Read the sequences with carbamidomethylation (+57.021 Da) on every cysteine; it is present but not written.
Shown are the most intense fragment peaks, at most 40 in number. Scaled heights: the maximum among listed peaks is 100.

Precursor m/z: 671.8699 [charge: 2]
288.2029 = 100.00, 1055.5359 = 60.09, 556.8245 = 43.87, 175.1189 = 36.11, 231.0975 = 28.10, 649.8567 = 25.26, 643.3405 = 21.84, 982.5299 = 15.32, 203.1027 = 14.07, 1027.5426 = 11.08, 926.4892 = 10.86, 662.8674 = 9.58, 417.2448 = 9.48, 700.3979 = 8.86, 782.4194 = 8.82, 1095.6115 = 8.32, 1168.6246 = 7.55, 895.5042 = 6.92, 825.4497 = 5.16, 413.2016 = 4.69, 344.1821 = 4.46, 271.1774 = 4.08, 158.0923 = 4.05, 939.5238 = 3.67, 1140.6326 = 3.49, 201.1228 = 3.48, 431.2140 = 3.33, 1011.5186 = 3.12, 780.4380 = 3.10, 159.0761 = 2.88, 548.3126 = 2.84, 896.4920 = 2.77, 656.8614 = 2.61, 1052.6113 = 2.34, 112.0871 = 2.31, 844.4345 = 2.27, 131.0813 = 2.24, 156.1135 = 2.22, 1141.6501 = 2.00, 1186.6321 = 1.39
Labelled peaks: 112.09 Imm-R-NH3, 158.09 y1-NH3+, 175.12 y1+, 201.12 int LS, 203.10 a2+, 231.10 b2+, 271.18 y2-NH3+, 288.20 y2+, 344.18 b3+, 413.20 b4-H2O+, 417.24 y3+, 431.21 b4+, 548.31 y9-NH3++, 556.82 y9++, 643.34 y5+, 662.87 p-H2O++, 700.40 b6+, 782.42 y6-NH3+, 895.50 y7-NH3+, 926.49 b8+, 982.53 y8-NH3+, 1027.54 a9+, 1055.54 b9+, 1095.61 y9-NH3+, 1140.63 a10+, 1168.62 b10+
Best match: TELSIRPEEIR
Probability correct: 99%
Chemical formula: C57H99N17O20
Theoretical neutral mass: 1341.7252 Da
Share of listed intensity explained: 88%
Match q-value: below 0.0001
Protein: ATP synthase subunit alpha (atpA, Q0RDB2)
Position in protein: 2-12
Precursor neutral mass: 1341.725 Da
Residues the ladder does not order: T1-E2, I5-R6, P7-E8

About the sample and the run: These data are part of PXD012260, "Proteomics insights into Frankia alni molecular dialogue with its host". Sample source (organism): Frankia alni ACN14a. Conditions of this sample: strain: ACN14a. Digestion: trypsin. These spectra were measured on Q Exactive.